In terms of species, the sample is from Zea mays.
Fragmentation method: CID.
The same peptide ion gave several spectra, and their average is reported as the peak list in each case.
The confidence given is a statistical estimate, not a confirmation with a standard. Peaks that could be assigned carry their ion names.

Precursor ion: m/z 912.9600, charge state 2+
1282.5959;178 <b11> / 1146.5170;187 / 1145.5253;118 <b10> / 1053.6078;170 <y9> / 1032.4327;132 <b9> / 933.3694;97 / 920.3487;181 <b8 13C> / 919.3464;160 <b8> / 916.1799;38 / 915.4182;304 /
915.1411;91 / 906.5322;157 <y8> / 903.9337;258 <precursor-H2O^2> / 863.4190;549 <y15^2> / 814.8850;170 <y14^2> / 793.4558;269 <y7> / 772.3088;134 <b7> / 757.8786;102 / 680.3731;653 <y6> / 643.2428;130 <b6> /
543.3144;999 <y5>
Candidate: VPDSDEEFLLHPATVR
Probability correct: 99%
Competing matches: -
Molecular formula: C81H125N21O27; Calculated monoisotopic mass: 1823.9054 Da; Intensity explained: 84%; Bonds covered: 8 of 15; Residues the ladder does not order: D3-E6, P12-R16